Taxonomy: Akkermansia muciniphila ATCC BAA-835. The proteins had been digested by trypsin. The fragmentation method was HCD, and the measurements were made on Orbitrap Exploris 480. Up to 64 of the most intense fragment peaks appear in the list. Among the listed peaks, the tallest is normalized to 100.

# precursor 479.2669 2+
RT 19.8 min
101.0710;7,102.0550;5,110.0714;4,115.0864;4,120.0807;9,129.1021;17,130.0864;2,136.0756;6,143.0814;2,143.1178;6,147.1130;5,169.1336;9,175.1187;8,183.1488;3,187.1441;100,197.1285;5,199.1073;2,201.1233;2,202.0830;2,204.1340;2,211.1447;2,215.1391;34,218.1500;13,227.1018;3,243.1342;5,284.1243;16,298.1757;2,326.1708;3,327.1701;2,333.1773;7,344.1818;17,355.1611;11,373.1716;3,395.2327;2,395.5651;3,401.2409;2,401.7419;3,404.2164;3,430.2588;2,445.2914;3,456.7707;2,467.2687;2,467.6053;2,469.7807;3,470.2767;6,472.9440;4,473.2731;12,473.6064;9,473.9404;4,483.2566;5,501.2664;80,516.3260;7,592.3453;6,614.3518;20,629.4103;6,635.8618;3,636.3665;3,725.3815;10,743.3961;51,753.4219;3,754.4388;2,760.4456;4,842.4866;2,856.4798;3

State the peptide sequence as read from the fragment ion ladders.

With a charge of 2+, the precursor at m/z 479.2669 amounts to 956.519 Da as a neutral molecule.

The y ladder begins at 19.018 (water plus a proton) and is read from the C-terminus:
y1 147.1130: +128.0952 = K
y2 218.1500: +71.0370 = A
y3 333.1773: +115.0273 = D
y4 404.2164: +71.0391 = A
y5 501.2664: +97.0500 = P
y6 614.3518: +113.0854 = L/I
y7 743.3961: +129.0443 = E
y8 856.4798: +113.0837 = L/I
Subtract the last y ion from the whole peptide (MH+): 101.05 = T

b-ion ladder, read starting at the N-terminus, from a single proton (1.007):
b2 215.1391: +214.1318 = possibly L/I + T
b3 344.1818: +129.0427 = E

Answer: the peptide is TLEIPADAK, with calculated mass 956.518 Da. Note that the steps do not separate L from I.

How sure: 0.99
Assignments: 187.1441 (a2), 501.2664 (y5), 743.3961 (y7), 215.1391 (b2), 614.3518 (y6), 344.1818 (b3), 129.1021 (y1-H2O), 284.1243 (internal PAD), 218.1500 (y2), 355.1611 (internal PADA), 725.3815 (y7-H2O), 333.1773 (y3), 197.1285 (b2-H2O), 483.2566 (y5-H2O), 243.1342 (internal LE), 102.0550 (E immonium), 147.1130 (y1), 404.2164 (y4), 856.4798 (y8), 326.1708 (b3-H2O), 183.1488 (internal IP-CO), 130.0864 (y1-NH3), 211.1447 (internal IP), 201.1233 (y2-NH3)